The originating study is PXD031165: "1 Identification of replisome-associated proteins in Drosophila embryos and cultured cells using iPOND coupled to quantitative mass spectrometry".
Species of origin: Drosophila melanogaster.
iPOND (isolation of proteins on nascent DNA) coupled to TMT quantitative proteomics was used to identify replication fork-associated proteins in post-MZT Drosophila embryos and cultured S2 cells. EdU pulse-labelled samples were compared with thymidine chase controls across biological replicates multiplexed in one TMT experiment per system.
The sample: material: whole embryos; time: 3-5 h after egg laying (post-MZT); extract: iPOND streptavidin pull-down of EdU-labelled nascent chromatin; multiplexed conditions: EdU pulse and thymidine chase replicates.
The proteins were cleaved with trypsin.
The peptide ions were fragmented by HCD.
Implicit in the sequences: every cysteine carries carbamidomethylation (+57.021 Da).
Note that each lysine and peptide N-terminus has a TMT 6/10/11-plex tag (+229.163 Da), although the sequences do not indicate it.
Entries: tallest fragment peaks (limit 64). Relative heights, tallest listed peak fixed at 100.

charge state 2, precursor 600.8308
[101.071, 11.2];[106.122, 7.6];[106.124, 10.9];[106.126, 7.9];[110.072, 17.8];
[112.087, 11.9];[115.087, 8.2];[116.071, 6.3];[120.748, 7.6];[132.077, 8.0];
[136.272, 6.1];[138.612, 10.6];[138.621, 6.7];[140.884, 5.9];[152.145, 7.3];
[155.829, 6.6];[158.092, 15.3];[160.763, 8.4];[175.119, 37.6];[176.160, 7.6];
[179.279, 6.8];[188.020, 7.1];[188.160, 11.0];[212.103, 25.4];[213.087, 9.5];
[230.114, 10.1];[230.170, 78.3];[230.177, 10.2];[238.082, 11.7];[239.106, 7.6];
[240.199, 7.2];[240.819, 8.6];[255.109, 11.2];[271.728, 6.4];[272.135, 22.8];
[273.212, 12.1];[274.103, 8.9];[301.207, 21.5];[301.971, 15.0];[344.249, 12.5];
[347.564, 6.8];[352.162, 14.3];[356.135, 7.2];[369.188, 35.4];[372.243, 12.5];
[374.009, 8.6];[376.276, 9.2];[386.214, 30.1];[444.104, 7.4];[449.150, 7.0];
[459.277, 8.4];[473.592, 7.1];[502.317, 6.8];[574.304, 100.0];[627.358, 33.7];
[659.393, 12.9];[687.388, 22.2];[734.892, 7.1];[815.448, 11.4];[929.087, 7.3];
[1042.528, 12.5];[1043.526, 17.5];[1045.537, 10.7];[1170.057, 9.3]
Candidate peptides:
1. AASDLQPNR: 99%
PTMs: only the fixed ones | Molecular formula: C47[13C]4H86N15[15N]O17 | Calculated mass: 1199.6461 Da | Intensity explained: 57% | Bonds covered: 7 of 8 | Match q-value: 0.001 | Taxon: Drosophila melanogaster | Order not fixed by the main ion series: P7-N8
Assignments:
- 101.071: immonium Q
- 112.087: immonium R-NH3
- 158.092: y1-NH3
- 175.119: y1
- 212.103: internal PN
- 230.170: whole tag
- 272.135: y2-NH3
- 273.212: a1
- 274.103: internal ASD
- 301.207: b1
- 344.249: a2
- 369.188: y3-NH3
- 372.243: b2
- 386.214: y3
- 459.277: b3
- 574.304: b4
- 627.358: y5
- 659.393: a5
- 687.388: b5
- 815.448: b6